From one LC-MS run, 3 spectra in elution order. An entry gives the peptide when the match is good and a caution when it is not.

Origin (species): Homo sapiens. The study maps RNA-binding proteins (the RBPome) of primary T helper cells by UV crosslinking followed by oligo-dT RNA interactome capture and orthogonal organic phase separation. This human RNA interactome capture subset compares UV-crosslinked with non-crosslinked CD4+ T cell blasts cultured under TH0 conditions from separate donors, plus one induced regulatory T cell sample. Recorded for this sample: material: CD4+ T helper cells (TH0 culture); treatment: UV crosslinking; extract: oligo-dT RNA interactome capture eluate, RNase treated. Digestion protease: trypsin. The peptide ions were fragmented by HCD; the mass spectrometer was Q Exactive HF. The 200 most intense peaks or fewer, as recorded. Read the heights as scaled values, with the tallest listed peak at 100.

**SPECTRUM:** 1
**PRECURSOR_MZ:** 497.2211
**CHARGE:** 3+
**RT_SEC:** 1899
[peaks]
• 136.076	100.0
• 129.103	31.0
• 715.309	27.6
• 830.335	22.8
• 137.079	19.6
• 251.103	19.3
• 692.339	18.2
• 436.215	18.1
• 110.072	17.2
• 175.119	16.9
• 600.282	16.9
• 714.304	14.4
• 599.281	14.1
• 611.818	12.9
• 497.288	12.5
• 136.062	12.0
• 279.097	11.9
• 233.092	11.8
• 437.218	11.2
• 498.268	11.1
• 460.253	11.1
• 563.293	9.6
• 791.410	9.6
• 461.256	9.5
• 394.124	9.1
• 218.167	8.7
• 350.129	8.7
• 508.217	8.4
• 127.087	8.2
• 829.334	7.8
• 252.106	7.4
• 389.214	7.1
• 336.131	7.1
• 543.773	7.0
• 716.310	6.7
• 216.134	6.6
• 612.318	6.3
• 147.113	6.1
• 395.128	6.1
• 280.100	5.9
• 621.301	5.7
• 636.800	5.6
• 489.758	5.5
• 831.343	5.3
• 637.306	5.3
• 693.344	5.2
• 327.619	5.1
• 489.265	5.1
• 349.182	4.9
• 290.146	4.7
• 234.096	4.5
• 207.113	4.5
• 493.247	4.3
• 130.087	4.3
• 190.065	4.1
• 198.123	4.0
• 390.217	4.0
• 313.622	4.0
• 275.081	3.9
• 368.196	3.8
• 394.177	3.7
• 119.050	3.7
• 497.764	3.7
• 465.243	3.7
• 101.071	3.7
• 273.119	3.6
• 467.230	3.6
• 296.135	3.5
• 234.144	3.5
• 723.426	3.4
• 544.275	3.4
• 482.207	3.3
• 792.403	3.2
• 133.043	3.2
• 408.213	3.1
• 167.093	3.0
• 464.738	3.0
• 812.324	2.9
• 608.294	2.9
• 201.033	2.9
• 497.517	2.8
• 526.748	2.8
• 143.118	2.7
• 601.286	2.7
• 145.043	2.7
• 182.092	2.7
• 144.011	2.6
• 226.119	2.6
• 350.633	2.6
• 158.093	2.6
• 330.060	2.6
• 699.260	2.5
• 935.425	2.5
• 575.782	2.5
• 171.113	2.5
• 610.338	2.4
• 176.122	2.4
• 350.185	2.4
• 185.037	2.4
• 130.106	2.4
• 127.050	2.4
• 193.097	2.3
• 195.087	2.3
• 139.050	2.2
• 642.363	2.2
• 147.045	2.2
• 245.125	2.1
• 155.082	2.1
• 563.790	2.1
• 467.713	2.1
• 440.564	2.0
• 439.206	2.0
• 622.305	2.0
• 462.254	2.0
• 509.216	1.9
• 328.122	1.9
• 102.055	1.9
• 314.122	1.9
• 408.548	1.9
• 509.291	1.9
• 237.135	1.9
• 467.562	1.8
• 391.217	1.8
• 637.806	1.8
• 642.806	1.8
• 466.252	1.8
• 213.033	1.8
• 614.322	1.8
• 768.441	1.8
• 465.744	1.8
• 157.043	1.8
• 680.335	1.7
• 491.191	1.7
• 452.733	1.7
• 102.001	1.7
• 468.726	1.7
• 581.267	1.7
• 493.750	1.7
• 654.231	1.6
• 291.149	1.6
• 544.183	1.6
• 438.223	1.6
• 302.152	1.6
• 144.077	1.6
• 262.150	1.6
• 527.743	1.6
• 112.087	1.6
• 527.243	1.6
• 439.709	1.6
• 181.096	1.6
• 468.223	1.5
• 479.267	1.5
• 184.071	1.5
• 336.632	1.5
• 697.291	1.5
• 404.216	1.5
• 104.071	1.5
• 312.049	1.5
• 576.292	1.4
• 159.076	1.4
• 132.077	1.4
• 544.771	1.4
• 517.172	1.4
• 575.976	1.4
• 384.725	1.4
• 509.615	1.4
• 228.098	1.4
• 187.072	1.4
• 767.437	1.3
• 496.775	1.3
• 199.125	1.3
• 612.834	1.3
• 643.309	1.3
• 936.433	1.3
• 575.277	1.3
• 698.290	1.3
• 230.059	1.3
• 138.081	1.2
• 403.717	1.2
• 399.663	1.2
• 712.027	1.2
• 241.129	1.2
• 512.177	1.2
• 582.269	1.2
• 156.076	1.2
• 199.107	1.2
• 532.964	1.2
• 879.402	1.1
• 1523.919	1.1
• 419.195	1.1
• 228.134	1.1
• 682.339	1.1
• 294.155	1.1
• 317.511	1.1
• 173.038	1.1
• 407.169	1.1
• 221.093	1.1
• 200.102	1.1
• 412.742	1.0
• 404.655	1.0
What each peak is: 147.113 -> y1 | 234.144 -> y2 | 394.177 -> y3 | 508.217 -> y4 | 621.301 -> y5 | 692.339 -> y6 | 791.410 -> y7 | 464.738 -> y8++ | 493.247 -> y9++ | 543.773 -> y10++ | 608.294 -> y11++ | 636.800 -> y12++ | 275.081 -> b2 | 699.260 -> b6 | 350.129 -> b6++ | 399.663 -> b7++ | 129.103 -> y1-H2O | 130.087 -> y1-NH3 | 216.134 -> y2-H2O | 491.191 -> y4-NH3 | 302.152 -> y5-H2O++ | 599.281 -> y11-H2O++ | 544.183 -> b5-H2O | 190.065 -> a1 | 294.155 -> internal GHV | 296.135 -> internal TGH | 102.055 -> imm. E | 110.072 -> imm. H | 133.043 -> imm. C(cam) | 130.106 -> y1-H2O M+1 | 350.633 -> b6++ M+1 | 493.750 -> y9++ M+1 | 509.216 -> y4 M+1 | 544.275 -> y10++ M+1 | 544.771 -> y10++ M+2 | 622.305 -> y5 M+1 | 637.306 -> y12++ M+1 | 637.806 -> y12++ M+2 | 693.344 -> y6 M+1
Assignment: (cam)-C(cam)GETGHVAINC(cam)SK
Est. probability: 85%
Chemical formula: C58H96N20O22S2; Species: Homo sapiens; Precursor neutral mass: 1488.641 Da

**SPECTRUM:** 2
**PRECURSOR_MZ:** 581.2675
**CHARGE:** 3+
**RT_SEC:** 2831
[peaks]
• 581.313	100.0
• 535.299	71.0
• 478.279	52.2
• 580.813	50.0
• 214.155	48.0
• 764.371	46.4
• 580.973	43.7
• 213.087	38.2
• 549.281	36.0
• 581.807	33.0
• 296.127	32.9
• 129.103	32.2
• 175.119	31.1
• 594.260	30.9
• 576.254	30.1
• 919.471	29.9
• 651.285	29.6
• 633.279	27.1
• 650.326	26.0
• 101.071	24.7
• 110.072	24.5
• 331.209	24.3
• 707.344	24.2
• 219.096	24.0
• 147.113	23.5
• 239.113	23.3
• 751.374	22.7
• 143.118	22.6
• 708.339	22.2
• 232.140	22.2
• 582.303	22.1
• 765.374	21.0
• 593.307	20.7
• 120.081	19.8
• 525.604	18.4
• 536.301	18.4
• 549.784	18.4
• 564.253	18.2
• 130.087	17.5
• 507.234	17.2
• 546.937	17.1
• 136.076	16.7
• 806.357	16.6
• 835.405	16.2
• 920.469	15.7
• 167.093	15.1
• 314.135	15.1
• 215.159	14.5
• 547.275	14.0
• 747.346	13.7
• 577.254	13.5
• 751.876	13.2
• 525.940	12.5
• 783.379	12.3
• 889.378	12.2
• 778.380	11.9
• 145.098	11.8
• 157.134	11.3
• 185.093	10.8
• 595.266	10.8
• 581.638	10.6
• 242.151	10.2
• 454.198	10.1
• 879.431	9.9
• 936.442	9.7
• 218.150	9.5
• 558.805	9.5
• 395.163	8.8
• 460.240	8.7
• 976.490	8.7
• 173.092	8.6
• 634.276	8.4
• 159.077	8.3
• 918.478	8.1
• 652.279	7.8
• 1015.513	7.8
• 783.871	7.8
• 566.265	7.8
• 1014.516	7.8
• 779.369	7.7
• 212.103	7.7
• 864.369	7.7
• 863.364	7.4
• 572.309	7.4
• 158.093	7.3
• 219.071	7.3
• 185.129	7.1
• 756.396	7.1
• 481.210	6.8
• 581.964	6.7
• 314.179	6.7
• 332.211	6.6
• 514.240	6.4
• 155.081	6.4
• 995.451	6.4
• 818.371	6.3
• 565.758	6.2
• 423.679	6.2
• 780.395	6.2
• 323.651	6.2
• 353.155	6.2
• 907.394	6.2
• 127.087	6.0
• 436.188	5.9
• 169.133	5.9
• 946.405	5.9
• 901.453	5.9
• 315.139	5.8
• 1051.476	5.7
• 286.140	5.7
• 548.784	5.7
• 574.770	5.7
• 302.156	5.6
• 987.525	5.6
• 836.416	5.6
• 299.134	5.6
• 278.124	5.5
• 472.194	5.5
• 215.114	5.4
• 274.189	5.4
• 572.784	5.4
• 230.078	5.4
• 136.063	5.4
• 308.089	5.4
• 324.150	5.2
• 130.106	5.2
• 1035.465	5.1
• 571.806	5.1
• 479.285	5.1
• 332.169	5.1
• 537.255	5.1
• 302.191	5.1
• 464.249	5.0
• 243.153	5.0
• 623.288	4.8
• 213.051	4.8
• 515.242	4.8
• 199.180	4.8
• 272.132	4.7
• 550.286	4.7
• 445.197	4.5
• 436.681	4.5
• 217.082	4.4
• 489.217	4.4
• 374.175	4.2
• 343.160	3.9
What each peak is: 175.119 -> y1 | 274.189 -> y2 | 478.279 -> y4 | 650.326 -> y5 | 764.371 -> y6 | 835.405 -> y7 | 936.442 -> y8 | 1051.476 -> y9 | 574.770 -> y10++ | 239.113 -> b2 | 507.234 -> b5 | 594.260 -> b6 | 806.357 -> b8 | 907.394 -> b9 | 454.198 -> b9++ | 158.093 -> y1-NH3 | 747.346 -> y6-NH3 | 374.175 -> y6-NH3++ | 818.371 -> y7-NH3 | 565.758 -> y10-H2O++ | 566.265 -> y10-NH3++ | 278.124 -> b3-H2O | 489.217 -> b5-H2O | 576.254 -> b6-H2O | 395.163 -> b8-NH3++ | 889.378 -> b9-H2O | 445.197 -> b9-H2O++ | 481.210 -> b10-NH3++ | 652.279 -> b13-H2O++ | 296.127 -> internal PDT-H2O | 299.134 -> internal PNS | 314.135 -> internal PDT | 110.072 -> imm. H | 120.081 -> imm. F | 315.139 -> internal PDT M+1 | 479.285 -> y4 M+1 | 577.254 -> b6-H2O M+1 | 595.266 -> b6 M+1 | 765.374 -> y6 M+1 | 836.416 -> y7 M+1
Assignment: HTGPNSPDTAND(cam)GFVR
Est. probability: 45%
Precursor neutral mass: 1740.781 Da

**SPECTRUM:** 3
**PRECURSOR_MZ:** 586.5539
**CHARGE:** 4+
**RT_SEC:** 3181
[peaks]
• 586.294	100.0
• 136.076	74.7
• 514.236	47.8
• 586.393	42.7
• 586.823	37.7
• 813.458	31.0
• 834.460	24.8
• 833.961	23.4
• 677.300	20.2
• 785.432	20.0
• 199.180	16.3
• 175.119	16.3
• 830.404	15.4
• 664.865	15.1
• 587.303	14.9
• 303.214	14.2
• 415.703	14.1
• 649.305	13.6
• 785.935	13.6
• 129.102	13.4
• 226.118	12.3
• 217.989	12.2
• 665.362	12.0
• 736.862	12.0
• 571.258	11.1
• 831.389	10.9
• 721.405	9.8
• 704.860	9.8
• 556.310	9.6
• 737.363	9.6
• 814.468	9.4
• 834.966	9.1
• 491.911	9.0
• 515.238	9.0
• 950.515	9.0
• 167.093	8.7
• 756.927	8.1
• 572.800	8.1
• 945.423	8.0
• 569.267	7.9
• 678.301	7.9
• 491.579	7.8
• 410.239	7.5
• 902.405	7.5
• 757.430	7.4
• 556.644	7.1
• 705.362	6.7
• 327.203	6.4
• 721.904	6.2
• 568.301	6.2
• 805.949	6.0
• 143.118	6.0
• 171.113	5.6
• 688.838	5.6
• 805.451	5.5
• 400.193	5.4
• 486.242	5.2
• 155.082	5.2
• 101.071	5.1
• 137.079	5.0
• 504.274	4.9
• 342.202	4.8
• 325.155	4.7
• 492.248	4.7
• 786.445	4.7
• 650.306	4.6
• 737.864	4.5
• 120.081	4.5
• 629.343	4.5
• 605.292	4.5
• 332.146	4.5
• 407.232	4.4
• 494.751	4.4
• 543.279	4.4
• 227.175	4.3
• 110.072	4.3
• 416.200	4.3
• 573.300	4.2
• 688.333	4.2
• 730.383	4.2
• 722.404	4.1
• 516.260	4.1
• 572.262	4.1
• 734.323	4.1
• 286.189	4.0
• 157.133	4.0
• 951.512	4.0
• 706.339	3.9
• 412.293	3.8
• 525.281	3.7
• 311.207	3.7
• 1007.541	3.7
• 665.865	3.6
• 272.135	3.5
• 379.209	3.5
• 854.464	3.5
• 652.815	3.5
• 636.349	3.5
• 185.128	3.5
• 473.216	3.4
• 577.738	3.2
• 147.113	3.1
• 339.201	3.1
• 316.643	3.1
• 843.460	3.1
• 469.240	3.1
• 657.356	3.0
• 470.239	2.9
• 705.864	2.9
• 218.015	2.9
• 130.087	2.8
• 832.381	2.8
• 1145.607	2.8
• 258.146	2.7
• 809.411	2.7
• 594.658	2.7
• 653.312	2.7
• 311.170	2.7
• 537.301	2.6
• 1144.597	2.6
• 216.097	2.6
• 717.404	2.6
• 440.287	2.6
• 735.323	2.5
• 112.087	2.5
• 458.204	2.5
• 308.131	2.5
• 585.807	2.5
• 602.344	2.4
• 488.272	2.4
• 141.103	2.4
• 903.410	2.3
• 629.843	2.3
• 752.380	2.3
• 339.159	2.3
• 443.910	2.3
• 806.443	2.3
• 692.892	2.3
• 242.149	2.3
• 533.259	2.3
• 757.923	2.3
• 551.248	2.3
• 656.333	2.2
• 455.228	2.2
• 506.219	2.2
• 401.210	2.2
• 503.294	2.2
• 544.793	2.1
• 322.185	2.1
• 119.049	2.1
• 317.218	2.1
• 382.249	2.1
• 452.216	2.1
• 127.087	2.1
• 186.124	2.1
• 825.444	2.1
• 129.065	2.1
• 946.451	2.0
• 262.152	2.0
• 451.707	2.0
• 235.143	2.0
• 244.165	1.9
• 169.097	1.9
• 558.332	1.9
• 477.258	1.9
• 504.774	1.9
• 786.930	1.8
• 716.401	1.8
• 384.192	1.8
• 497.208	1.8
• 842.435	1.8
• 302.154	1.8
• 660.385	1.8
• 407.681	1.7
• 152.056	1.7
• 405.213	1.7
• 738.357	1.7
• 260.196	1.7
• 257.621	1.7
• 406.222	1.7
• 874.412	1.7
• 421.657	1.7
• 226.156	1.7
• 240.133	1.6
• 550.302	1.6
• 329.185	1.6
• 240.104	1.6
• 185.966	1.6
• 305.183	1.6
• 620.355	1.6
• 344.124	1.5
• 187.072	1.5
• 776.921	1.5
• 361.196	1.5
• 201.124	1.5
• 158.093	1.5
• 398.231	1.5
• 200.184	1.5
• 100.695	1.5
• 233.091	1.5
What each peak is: 175.119 -> y1 | 303.214 -> y2 | 503.294 -> y4 | 716.401 -> y6 | 813.458 -> y7 | 407.232 -> y7++ | 1007.541 -> y8 | 504.274 -> y8++ | 1144.597 -> y9 | 572.800 -> y9++ | 629.343 -> y10++ | 664.865 -> y11++ | 721.405 -> y12++ | 756.927 -> y13++ | 785.432 -> y14++ | 833.961 -> y15++ | 556.310 -> y15+++ | 272.135 -> b2 | 400.193 -> b3 | 514.236 -> b4 | 257.621 -> b4++ | 677.300 -> b5 | 339.159 -> b5++ | 902.405 -> b8 | 451.707 -> b8++ | 543.279 -> b14+++ | 158.093 -> y1-NH3 | 286.189 -> y2-NH3 | 398.231 -> y7-H2O++ | 776.921 -> y14-NH3++ | 825.444 -> y15-NH3++ | 497.208 -> b4-NH3 | 407.681 -> b7-NH3++ | 486.242 -> a4 | 649.305 -> a5 | 874.412 -> a8 | 127.087 -> internal PG-CO | 129.065 -> internal GA | 143.118 -> internal VA-CO | 155.082 -> internal PG | 157.133 -> internal AI-CO | 171.113 -> internal VA | 185.128 -> internal AI | 226.118 -> internal PGA | 240.133 -> internal EK-H2O | 242.149 -> internal GAI | 258.146 -> internal EK | 311.170 -> internal PNV | 322.185 -> internal AIH | 332.146 -> internal HH(cam) | 339.201 -> internal PGAI | 410.239 -> internal PGAIA | 101.071 -> imm. Q | 110.072 -> imm. H | 112.087 -> imm. R-NH3 | 136.076 -> imm. Y | 137.079 -> imm. Y M+1 | 504.774 -> y8++ M+1 | 515.238 -> b4 M+1 | 556.644 -> y15+++ M+1 | 573.300 -> y9++ M+1 | 629.843 -> y10++ M+1 | 650.306 -> a5 M+1 | 665.362 -> y11++ M+1 | 665.865 -> y11++ M+2 | 678.301 -> b5 M+1 | 721.904 -> y12++ M+1 | 722.404 -> y12++ M+2 | 757.430 -> y13++ M+1 | 785.935 -> y14++ M+1 | 814.468 -> y7 M+1 | 834.460 -> y15++ M+1 | 834.966 -> y15++ M+2 | 903.410 -> b8 M+1 | 1145.607 -> y9 M+1
Assignment: RDQNYPGAIAIHH(cam)PNVAEKR
Est. probability: 80%
Could also be: RDQNYPGAIAIH(cam)HPNVAEKR (10%)
Species: Achromobacter lyticus; Precursor neutral mass: 2342.186 Da